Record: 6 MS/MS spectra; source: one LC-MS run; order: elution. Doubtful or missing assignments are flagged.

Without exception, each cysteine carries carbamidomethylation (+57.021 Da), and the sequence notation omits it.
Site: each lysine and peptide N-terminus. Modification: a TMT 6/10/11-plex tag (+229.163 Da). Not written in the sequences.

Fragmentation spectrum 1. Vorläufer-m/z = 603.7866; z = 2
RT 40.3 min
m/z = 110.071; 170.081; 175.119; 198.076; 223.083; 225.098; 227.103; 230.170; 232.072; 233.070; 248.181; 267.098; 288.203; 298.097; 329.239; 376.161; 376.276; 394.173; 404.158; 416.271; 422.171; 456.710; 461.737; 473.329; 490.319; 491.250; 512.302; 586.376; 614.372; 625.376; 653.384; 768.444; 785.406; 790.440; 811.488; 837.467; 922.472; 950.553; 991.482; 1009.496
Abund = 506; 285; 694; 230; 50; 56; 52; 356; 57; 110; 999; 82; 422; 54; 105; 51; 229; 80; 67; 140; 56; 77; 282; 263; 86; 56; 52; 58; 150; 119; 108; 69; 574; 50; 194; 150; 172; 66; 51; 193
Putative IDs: unassigned
Precursor neutral mass: 1205.559 Da

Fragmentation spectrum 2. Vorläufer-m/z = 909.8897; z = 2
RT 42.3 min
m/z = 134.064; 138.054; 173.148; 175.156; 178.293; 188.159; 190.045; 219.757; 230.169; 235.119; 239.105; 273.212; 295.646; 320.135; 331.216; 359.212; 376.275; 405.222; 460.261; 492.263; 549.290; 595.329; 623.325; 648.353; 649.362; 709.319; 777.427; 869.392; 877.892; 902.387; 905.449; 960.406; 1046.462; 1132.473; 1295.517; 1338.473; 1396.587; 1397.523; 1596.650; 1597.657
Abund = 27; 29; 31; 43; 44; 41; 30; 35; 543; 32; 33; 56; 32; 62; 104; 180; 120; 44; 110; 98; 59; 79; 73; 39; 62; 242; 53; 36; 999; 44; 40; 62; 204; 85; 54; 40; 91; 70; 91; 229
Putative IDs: unassigned
Precursor neutral mass: 1817.765 Da

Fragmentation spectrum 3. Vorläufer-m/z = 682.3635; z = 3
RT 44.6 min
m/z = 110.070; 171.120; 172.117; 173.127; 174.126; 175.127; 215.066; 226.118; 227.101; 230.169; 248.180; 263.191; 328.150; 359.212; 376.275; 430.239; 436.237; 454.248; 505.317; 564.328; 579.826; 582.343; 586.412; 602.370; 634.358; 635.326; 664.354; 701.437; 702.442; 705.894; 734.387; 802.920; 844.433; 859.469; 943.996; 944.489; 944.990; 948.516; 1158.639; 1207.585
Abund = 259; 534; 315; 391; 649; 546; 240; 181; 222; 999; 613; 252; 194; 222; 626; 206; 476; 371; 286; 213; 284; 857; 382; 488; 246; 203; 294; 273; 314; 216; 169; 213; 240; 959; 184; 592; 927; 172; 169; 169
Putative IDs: unidentified
Precursor neutral mass: 2044.069 Da

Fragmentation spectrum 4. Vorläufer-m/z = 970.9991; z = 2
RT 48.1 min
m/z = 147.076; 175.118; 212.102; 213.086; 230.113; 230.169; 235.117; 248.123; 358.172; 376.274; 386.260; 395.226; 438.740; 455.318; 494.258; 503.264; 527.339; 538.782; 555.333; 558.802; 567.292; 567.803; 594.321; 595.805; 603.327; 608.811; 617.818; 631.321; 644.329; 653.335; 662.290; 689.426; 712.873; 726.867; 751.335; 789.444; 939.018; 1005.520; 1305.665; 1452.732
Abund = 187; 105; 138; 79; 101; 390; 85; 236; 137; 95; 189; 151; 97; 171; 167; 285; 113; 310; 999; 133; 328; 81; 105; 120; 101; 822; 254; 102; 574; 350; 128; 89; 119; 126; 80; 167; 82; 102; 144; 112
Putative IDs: not identified
Precursor neutral mass: 1939.984 Da

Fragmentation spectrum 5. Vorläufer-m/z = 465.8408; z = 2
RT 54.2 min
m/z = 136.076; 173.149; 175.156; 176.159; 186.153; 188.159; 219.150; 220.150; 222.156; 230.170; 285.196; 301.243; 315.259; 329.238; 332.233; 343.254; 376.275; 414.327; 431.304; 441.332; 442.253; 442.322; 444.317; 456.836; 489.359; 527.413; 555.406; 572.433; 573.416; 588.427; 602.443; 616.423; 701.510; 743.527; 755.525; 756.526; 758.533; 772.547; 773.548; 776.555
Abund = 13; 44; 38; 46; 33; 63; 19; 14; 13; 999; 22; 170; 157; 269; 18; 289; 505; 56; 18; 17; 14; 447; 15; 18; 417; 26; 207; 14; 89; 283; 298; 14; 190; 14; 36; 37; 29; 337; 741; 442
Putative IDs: unknown
Precursor neutral mass: 929.667 Da

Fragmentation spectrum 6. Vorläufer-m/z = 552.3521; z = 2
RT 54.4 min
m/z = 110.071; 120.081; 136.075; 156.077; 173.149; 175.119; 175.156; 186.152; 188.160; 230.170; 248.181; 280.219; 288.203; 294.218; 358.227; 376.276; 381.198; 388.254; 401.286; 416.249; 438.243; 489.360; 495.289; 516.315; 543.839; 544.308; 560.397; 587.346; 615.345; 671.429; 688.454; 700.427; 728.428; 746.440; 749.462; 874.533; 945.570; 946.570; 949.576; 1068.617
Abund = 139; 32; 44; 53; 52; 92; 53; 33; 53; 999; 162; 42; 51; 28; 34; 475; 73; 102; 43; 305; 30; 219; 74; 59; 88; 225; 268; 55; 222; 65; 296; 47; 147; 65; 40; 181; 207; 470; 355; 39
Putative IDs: none found
Precursor neutral mass: 1102.690 Da

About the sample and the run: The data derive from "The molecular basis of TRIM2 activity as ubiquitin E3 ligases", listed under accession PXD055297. Species listed for the study: Homo sapiens and Mus musculus. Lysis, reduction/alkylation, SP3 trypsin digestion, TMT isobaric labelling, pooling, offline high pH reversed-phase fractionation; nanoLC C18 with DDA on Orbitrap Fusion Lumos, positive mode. The sample: method: TMT isobaric labelling, high pH reversed-phase fractionation, nanoLC-MS/MS DDA; fraction: fraction 7. For digestion, trypsin was used. The method of fragmentation was HCD.